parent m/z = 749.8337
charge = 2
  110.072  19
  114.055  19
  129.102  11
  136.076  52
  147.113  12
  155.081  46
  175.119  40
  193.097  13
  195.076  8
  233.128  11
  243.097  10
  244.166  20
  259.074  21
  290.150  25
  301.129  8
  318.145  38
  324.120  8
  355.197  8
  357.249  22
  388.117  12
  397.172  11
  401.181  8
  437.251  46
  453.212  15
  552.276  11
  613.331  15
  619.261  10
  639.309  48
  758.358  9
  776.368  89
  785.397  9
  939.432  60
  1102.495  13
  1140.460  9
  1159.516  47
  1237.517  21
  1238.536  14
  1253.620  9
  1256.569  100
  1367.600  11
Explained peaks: 175.12 [y1], 437.25 [y3], 552.28 [y4], 639.31 [y5], 776.37 [y6], 939.43 [y7], 1102.50 [y8], 1159.52 [y9], 1256.57 [y10], 114.06 [b1], 243.10 [b2], 397.17 [b4], 758.36 [y6-H2O], 1367.60 [y11-H2O], 155.08 [internal PG], 301.13 [internal YH], 318.15 [internal PGY], 110.07 [imm. H], 136.08 [imm. Y]
Top hit: (+42.01)-AEPGYYHSDYVR
Chance of being right: 99%
Calculated monoisotopic mass: 1497.6525 Da; Cleavages seen: 10 of 11; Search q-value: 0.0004; Neutral mass: 1497.653 Da; Residues the ladder does not order: Y10-V11

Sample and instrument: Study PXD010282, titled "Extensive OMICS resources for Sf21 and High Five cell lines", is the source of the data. Organisms in this study: Spodoptera frugiperda and Trichoplusia ni. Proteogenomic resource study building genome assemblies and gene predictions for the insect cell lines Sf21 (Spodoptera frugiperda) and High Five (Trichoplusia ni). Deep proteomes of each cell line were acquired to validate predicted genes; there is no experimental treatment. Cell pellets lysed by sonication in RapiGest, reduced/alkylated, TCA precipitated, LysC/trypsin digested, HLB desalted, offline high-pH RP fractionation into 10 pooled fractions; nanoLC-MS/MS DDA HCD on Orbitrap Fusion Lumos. Conditions of this sample: strain: Sf21; material: cells; extract: tryptic peptides, high pH reversed-phase prefractionated; method: MaxQuant Andromeda peak list, HCD FTMS. The digestion used trypsin. Peaks come from MaxQuant's processed lists, in which most multiply charged fragments are given as 1+.